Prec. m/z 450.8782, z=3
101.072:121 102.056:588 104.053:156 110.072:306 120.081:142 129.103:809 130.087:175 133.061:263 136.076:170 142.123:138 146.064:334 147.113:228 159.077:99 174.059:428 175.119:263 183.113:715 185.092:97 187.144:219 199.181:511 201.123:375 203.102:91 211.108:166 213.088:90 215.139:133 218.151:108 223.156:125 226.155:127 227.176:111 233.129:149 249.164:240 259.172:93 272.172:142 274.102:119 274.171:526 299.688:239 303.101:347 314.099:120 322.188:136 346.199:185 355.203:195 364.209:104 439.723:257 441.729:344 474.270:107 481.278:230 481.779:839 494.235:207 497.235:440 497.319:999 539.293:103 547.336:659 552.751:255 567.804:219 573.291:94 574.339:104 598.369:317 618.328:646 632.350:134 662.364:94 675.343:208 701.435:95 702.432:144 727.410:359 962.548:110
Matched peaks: 547.336 y4; 102.056 a1; 274.171 y4²⁺; 497.235 y8²⁺; 201.123 a2; 175.119 y1; 439.723 y7²⁺; 552.751 y9-H2O²⁺; 211.108 b2-H2O; 120.081 Imm-F; 322.188 y2; 662.364 y5
Putative peptide: EVEN[Deamidated]SEDPKFR (99%)
Mods: deamidation on N4
Theoretical neutral mass: 1349.6099 Da
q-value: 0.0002
From protein: Vinculin (Vcl, Q64727)
Protein positions: 770-780
Precursor neutral mass: 1349.613 Da

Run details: Biological source: Mus musculus. Conditions of this sample: genotype: wild type; health: healthy. The protease here was trypsin. The instrument was Q Exactive HF-X, and the fragmentation method was HCD.